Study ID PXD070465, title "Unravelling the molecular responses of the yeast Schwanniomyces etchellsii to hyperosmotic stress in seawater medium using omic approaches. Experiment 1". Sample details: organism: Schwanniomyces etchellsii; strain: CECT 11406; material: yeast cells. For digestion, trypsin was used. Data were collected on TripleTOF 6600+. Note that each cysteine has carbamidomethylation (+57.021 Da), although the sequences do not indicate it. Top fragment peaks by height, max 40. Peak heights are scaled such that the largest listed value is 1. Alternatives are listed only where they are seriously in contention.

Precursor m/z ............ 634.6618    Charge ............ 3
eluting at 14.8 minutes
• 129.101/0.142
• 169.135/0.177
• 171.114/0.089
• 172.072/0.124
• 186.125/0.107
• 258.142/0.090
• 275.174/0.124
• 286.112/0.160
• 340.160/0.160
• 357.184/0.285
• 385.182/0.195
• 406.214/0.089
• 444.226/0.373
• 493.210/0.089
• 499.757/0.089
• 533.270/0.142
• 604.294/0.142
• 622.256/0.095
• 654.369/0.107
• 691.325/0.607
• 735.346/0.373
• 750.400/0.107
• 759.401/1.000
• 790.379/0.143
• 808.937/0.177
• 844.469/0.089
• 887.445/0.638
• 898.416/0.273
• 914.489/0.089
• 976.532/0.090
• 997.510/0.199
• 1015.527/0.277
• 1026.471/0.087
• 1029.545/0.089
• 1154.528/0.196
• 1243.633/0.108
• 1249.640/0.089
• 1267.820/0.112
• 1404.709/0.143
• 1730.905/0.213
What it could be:
- GNNVIRPYTPVSDVDQK [confident]
PTMs: none
Elemental formula: C82H132N24O28
Calculated monoisotopic mass: 1900.9643 Da
Precursor error: -0.4 ppm
Intensity explained: 61%
Bonds covered: 10 of 16
Observed mass: 1900.964 Da
Order not fixed by the main ion series: G1-N2, P7-Y8, P10-V11, D13-D15, Q16-K17
Labelled peaks: {"y2+": 275.174, "y5+": 604.294, "y6+": 691.325, "y8+": 887.445, "y8++": 444.226, "y12+": 1404.709, "y13++": 759.401, "y14++": 808.937, "y15+": 1730.905, "b2+": 172.072, "b3+": 286.112, "b4+": 385.182, "b6+": 654.369, "b8+": 914.489, "b9+": 1015.527, "y1-H2O+": 129.101, "y2-NH3+": 258.142, "y13-H2O++": 750.400, "b9-NH3++": 499.757}
Looks chimeric with: IGAQYLECSAR [z=2] - b2+ 171.114, b5+ 533.270, y5+ 622.256, y6+ 735.346, y8+ 1026.471, y10+ 1154.528